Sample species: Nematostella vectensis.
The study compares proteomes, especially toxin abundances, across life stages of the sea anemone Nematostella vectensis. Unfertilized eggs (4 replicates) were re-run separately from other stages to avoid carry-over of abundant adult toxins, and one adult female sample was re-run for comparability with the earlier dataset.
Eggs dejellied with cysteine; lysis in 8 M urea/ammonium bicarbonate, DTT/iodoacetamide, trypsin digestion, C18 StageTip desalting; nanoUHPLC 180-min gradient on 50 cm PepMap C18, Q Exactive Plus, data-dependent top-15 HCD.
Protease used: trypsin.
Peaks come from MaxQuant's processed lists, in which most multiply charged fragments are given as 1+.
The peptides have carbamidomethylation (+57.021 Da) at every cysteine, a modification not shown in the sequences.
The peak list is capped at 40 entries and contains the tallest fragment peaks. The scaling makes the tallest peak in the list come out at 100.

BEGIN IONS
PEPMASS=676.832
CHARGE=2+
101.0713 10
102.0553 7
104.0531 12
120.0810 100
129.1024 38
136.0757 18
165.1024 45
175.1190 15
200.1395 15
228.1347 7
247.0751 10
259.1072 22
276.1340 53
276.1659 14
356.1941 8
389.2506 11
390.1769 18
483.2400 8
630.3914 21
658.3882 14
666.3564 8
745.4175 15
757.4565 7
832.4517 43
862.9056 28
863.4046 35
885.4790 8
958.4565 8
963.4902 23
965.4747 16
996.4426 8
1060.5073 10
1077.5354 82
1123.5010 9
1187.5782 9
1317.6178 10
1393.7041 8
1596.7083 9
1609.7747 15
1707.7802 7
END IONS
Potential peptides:
1) FQNMSDQIITR, very high, 99%
Mods: none; Intensity explained: 57%; Protein's organism: Nematostella vectensis; Neutral mass: 1351.649 Da
Peak identities: imm(F) = 120.0810; y9 = 1077.5354; b2 = 276.1340; y7 = 832.4517; y8 = 963.4902; b2-NH3 = 259.1072; y5 = 630.3914; b3 = 390.1769; y6 = 745.4175; y1 = 175.1190; y2 = 276.1659; imm(M) = 104.0531; y3 = 389.2506; y9-NH3 = 1060.5073; imm(Q) = 101.0713; y10-H2O = 1187.5782